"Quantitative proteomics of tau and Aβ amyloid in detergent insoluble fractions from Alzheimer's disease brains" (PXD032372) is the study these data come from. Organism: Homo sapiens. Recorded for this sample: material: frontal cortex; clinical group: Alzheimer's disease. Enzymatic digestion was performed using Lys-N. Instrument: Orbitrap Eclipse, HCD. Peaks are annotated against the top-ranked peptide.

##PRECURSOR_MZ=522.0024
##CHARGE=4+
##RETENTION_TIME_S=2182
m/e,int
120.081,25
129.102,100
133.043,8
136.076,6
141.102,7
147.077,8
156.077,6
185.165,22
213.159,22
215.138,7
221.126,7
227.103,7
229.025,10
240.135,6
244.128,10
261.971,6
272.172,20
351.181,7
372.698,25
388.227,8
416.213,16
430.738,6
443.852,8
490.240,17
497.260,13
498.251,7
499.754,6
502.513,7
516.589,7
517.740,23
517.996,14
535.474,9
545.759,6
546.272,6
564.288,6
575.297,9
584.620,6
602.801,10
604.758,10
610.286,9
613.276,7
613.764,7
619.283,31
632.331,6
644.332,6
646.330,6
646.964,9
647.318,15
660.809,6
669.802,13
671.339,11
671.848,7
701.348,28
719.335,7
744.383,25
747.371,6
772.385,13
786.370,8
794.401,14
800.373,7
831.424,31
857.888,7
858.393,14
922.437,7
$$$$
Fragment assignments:
490.240 y3+
619.283 y4+
747.371 y5+
430.738 y6++
602.801 y9++
671.339 y10++
800.373 y12++
857.888 y13++
613.276 b10++
669.802 b11++
240.135 b2-H2O+
604.758 b10-NH3++
660.809 b11-H2O++
517.740 precursor-NH3++++
858.393 y13++ 13C
What it could be:
1. KELDEEHSQELKEWRE [firm]
Mods: none | Elemental formula: C89H137N25O33 | Theoretical neutral mass: 2083.9811 Da | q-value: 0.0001 | Protein: STE20-like serine/threonine-protein kinase (SLK, Q9H2G2) | Protein positions: 1165-1180 | Order taken from the database: K1-L3, S8-E10, W14-E16